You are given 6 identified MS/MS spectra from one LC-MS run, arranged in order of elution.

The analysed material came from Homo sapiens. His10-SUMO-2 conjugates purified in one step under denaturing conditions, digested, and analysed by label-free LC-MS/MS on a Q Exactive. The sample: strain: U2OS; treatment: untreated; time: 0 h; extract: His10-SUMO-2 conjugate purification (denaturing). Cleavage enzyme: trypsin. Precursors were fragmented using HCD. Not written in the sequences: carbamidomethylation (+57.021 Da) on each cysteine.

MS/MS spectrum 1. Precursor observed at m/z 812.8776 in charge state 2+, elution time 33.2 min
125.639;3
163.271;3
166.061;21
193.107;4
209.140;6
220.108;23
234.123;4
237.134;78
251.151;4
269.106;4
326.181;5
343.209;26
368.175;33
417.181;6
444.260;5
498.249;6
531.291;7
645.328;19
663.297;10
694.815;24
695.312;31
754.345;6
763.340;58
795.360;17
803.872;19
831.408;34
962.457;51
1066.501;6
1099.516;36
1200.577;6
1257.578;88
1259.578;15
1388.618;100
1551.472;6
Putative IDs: {"VHMGTHMWNSTPAR": "confident, 99%"}
Intensity explained: 85%
Bonds covered: 11 of 13
From protein: Sal-like protein 1 (SALL1, Q9NSC2)
Identified fragments:
125.639;3 <unknown>
163.271;3 <unknown>
166.061;21 <unknown>
193.107;4 <unknown>
209.140;6 <a2>
220.108;23 <unknown>
234.123;4 <unknown>
237.134;78 <b2>
251.151;4 <unknown>
269.106;4 <HM internal>
326.181;5 <y3-NH3>
343.209;26 <y3>
368.175;33 <b3>
417.181;6 <unknown>
444.260;5 <y4>
498.249;6 <unknown>
531.291;7 <y5>
645.328;19 <y6>
663.297;10 <b6>
694.815;24 <y12++>
695.312;31 <y12++ isotope>
754.345;6 <y13-H2O++>
763.340;58 <y13++>
795.360;17 <unknown>
803.872;19 <parent-H2O++>
831.408;34 <y7>
962.457;51 <y8>
1066.501;6 <unknown>
1099.516;36 <y9>
1200.577;6 <y10>
1257.578;88 <y11>
1259.578;15 <unknown>
1388.618;100 <y12>
1551.472;6 <unknown>

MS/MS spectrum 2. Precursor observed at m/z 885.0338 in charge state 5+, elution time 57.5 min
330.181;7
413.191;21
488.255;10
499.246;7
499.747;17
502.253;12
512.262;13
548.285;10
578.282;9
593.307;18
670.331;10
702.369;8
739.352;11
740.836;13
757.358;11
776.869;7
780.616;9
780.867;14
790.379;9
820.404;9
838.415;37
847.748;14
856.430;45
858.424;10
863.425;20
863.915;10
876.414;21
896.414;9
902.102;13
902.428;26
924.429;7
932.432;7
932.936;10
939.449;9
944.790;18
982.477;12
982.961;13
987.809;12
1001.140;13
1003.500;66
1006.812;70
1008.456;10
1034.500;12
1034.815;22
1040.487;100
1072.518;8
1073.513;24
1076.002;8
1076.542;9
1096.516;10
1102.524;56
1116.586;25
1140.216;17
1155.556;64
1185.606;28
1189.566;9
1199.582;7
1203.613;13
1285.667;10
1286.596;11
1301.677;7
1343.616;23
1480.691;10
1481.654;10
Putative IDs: {"FQHVGTSVFLSVTGEQYGSPIRGQHEVHGMPSANTHNTWK": "confident, 99%"}
Intensity explained: 72%
Bonds covered: 20 of 39
From protein: Stromal cell-derived factor 2-like protein 1 (SDF2L1, Q9HCN8)
Identified fragments:
330.181;7 <unknown>
413.191;21 <b3>
488.255;10 <unknown>
499.246;7 <unknown>
499.747;17 <unknown>
502.253;12 <b9++>
512.262;13 <b4>
548.285;10 <y4>
578.282;9 <y10++>
593.307;18 <b11-H2O++>
670.331;10 <b6>
702.369;8 <b13++>
739.352;11 <b7-H2O>
740.836;13 <y13++>
757.358;11 <b7>
776.869;7 <unknown>
780.616;9 <unknown>
780.867;14 <unknown>
790.379;9 <y14++>
820.404;9 <unknown>
838.415;37 <b8-H2O>
847.748;14 <y23+++>
856.430;45 <b8>
858.424;10 <unknown>
863.425;20 <unknown>
863.915;10 <unknown>
876.414;21 <unknown>
896.414;9 <unknown>
902.102;13 <y24+++>
902.428;26 <y24+++ isotope>
924.429;7 <unknown>
932.432;7 <unknown>
932.936;10 <unknown>
939.449;9 <unknown>
944.790;18 <y25+++>
982.477;12 <unknown>
982.961;13 <unknown>
987.809;12 <y26+++>
1001.140;13 <unknown>
1003.500;66 <b9>
1006.812;70 <y27+++>
1008.456;10 <unknown>
1034.500;12 <unknown>
1034.815;22 <unknown>
1040.487;100 <y28+++>
1072.518;8 <unknown>
1073.513;24 <y29+++>
1076.002;8 <unknown>
1076.542;9 <unknown>
1096.516;10 <unknown>
1102.524;56 <y30+++>
1116.586;25 <b10>
1140.216;17 <y31+++>
1155.556;64 <y10>
1185.606;28 <b11-H2O>
1189.566;9 <unknown>
1199.582;7 <unknown>
1203.613;13 <b11>
1285.667;10 <b12-NH3>
1286.596;11 <y11>
1301.677;7 <unknown>
1343.616;23 <y12>
1480.691;10 <y13>
1481.654;10 <unknown>

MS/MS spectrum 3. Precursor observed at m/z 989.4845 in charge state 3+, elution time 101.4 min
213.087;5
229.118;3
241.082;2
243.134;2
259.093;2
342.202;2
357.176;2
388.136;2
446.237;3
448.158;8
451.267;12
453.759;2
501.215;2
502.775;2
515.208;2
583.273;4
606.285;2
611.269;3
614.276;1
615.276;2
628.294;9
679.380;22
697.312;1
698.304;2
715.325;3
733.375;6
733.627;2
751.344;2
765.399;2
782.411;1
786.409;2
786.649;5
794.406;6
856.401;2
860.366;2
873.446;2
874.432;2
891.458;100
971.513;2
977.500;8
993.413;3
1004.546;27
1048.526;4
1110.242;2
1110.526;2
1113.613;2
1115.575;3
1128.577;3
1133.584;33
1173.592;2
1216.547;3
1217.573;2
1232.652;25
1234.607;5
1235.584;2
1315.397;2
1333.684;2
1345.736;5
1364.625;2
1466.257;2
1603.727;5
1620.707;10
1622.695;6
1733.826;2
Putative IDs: {"GVENDLSYQNIEEEIVELPDLDYLR picked at isotope +1": "fairly confident, 90%"}
Intensity explained: 74%
Bonds covered: 11 of 24
From protein: E3 SUMO-protein ligase ZNF451 (ZNF451, Q9Y4E5)
Identified fragments:
213.087;5 <PD internal>
229.118;3 <VE internal>
241.082;2 <EE-H2O internal>
243.134;2 <IE internal>
259.093;2 <EE internal>
342.202;2 <EIV internal>
357.176;2 <NIE internal>
388.136;2 <EEE internal>
446.237;3 <y7++>
448.158;8 <unknown>
451.267;12 <y3>
453.759;2 <unknown>
501.215;2 <unknown>
502.775;2 <y8++>
515.208;2 <b5>
583.273;4 <unknown>
606.285;2 <unknown>
611.269;3 <b6-NH3>
614.276;1 <unknown>
615.276;2 <unknown>
628.294;9 <b6>
679.380;22 <y5>
697.312;1 <b7-H2O>
698.304;2 <b7-NH3>
715.325;3 <b7>
733.375;6 <unknown>
733.627;2 <unknown>
751.344;2 <unknown>
765.399;2 <unknown>
782.411;1 <unknown>
786.409;2 <unknown>
786.649;5 <unknown>
794.406;6 <y6>
856.401;2 <unknown>
860.366;2 <unknown>
873.446;2 <y7-H2O>
874.432;2 <y7-NH3>
891.458;100 <y7>
971.513;2 <unknown>
977.500;8 <unknown>
993.413;3 <unknown>
1004.546;27 <y8>
1048.526;4 <unknown>
1110.242;2 <unknown>
1110.526;2 <unknown>
1113.613;2 <unknown>
1115.575;3 <y9-H2O>
1128.577;3 <unknown>
1133.584;33 <y9>
1173.592;2 <unknown>
1216.547;3 <b11-NH3>
1217.573;2 <unknown>
1232.652;25 <y10>
1234.607;5 <unknown>
1235.584;2 <unknown>
1315.397;2 <unknown>
1333.684;2 <unknown>
1345.736;5 <y11>
1364.625;2 <unknown>
1466.257;2 <unknown>
1603.727;5 <unknown>
1620.707;10 <b14>
1622.695;6 <unknown>
1733.826;2 <unknown>

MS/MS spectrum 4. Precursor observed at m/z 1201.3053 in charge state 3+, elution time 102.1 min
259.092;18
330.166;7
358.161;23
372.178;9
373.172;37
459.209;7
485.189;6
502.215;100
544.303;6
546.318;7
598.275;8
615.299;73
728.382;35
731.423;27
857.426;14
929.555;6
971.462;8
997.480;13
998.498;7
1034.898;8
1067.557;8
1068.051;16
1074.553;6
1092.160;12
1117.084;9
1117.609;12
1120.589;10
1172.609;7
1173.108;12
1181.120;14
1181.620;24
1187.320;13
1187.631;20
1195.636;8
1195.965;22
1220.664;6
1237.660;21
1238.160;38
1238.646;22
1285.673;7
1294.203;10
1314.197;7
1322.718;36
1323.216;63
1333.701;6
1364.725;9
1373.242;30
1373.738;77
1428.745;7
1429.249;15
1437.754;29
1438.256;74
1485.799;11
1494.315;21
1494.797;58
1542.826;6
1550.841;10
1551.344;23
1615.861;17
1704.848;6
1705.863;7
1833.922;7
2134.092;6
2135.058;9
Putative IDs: {"[Carbamyl]-TVEELLETGLIQVATKEEELNAIRTENSSLTK": "fairly confident, 90%"}
Intensity explained: 76%
Bonds covered: 13 of 31
From protein: Kinectin (KTN1, Q86UP2)
Identified fragments:
259.092;18 <EE internal>
330.166;7 <unknown>
358.161;23 <VEE internal>
372.178;9 <EEL internal>
373.172;37 <b3>
459.209;7 <unknown>
485.189;6 <unknown>
502.215;100 <b4>
544.303;6 <unknown>
546.318;7 <unknown>
598.275;8 <unknown>
615.299;73 <b5>
728.382;35 <b6>
731.423;27 <unknown>
857.426;14 <b7>
929.555;6 <unknown>
971.462;8 <unknown>
997.480;13 <b9-H2O>
998.498;7 <unknown>
1034.898;8 <unknown>
1067.557;8 <y19++>
1068.051;16 <y19++ isotope>
1074.553;6 <unknown>
1092.160;12 <unknown>
1117.084;9 <y20++>
1117.609;12 <unknown>
1120.589;10 <unknown>
1172.609;7 <y21-NH3++>
1173.108;12 <y21-NH3++ isotope>
1181.120;14 <y21++>
1181.620;24 <y21++ isotope>
1187.320;13 <unknown>
1187.631;20 <unknown>
1195.636;8 <parent-NH3+++>
1195.965;22 <parent-NH3+++ isotope>
1220.664;6 <unknown>
1237.660;21 <y22++>
1238.160;38 <y22++ isotope>
1238.646;22 <unknown>
1285.673;7 <y23-NH3++>
1294.203;10 <y23++>
1314.197;7 <y24-NH3++>
1322.718;36 <y24++>
1323.216;63 <y24++ isotope>
1333.701;6 <y12>
1364.725;9 <y25-NH3++>
1373.242;30 <y25++>
1373.738;77 <y25++ isotope>
1428.745;7 <y26-H2O++>
1429.249;15 <y26-NH3++>
1437.754;29 <y26++>
1438.256;74 <y26++ isotope>
1485.799;11 <y27-NH3++>
1494.315;21 <y27++>
1494.797;58 <unknown>
1542.826;6 <unknown>
1550.841;10 <y28++>
1551.344;23 <y28++ isotope>
1615.861;17 <unknown>
1704.848;6 <unknown>
1705.863;7 <unknown>
1833.922;7 <y16>
2134.092;6 <y19>
2135.058;9 <unknown>

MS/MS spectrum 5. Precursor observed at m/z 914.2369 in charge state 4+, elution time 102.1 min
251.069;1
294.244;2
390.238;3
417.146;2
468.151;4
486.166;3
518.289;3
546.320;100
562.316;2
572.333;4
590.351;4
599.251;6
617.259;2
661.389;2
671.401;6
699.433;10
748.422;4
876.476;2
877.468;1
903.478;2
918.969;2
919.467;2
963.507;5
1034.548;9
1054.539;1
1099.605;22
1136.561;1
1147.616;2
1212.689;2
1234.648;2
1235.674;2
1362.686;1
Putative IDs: {"TSANPLSTLSSHLSQQLAAAAGLAQSLASQSASISGVK picked at isotope +1": "fairly confident, 85%"}
Intensity explained: 20%
Bonds covered: 10 of 37
From protein: Sal-like protein 1 (SALL1, Q9NSC2)
Identified fragments:
251.069;1 <unknown>
294.244;2 <unknown>
390.238;3 <y4>
417.146;2 <unknown>
468.151;4 <unknown>
486.166;3 <unknown>
518.289;3 <unknown>
546.320;100 <unknown>
562.316;2 <unknown>
572.333;4 <y6-H2O>
590.351;4 <y6>
599.251;6 <unknown>
617.259;2 <unknown>
661.389;2 <y7>
671.401;6 <unknown>
699.433;10 <unknown>
748.422;4 <y8>
876.476;2 <y9>
877.468;1 <unknown>
903.478;2 <unknown>
918.969;2 <b18++>
919.467;2 <b18++ isotope>
963.507;5 <y10>
1034.548;9 <y11>
1054.539;1 <unknown>
1099.605;22 <unknown>
1136.561;1 <unknown>
1147.616;2 <y12>
1212.689;2 <unknown>
1234.648;2 <y13>
1235.674;2 <unknown>
1362.686;1 <unknown>

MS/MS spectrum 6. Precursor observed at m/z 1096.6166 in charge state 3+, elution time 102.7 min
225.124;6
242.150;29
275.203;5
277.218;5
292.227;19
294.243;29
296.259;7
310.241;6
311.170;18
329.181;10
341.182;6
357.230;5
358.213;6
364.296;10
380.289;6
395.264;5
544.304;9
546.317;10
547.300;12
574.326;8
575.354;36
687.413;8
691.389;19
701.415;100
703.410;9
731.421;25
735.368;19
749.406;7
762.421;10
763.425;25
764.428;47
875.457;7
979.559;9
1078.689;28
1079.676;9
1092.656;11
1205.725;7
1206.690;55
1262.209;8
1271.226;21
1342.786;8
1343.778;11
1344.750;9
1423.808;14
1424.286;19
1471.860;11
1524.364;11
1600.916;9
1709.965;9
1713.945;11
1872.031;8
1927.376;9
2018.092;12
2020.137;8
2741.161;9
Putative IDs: {"LQSLSAFQPALLFSALEQHILYLQPFLAK picked at isotope +1": "fairly confident, 90%"}
Intensity explained: 30%
Bonds covered: 10 of 28
From protein: MAP3K12-binding inhibitory protein 1 (MBIP, Q9NS73)
Identified fragments:
225.124;6 <b2-NH3>
242.150;29 <b2>
275.203;5 <unknown>
277.218;5 <unknown>
292.227;19 <unknown>
294.243;29 <unknown>
296.259;7 <unknown>
310.241;6 <unknown>
311.170;18 <b3-H2O>
329.181;10 <b3>
341.182;6 <unknown>
357.230;5 <unknown>
358.213;6 <PFL internal>
364.296;10 <unknown>
380.289;6 <unknown>
395.264;5 <PALL internal>
544.304;9 <unknown>
546.317;10 <unknown>
547.300;12 <unknown>
574.326;8 <unknown>
575.354;36 <y5>
687.413;8 <unknown>
691.389;19 <unknown>
701.415;100 <unknown>
703.410;9 <y6>
731.421;25 <unknown>
735.368;19 <unknown>
749.406;7 <unknown>
762.421;10 <unknown>
763.425;25 <unknown>
764.428;47 <unknown>
875.457;7 <b8>
979.559;9 <y8>
1078.689;28 <unknown>
1079.676;9 <unknown>
1092.656;11 <y9>
1205.725;7 <y10>
1206.690;55 <y21++>
1262.209;8 <y22-NH3++>
1271.226;21 <unknown>
1342.786;8 <y11>
1343.778;11 <y11 isotope>
1344.750;9 <unknown>
1423.808;14 <unknown>
1424.286;19 <unknown>
1471.860;11 <unknown>
1524.364;11 <unknown>
1600.916;9 <unknown>
1709.965;9 <unknown>
1713.945;11 <unknown>
1872.031;8 <unknown>
1927.376;9 <unknown>
2018.092;12 <y17>
2020.137;8 <unknown>
2741.161;9 <unknown>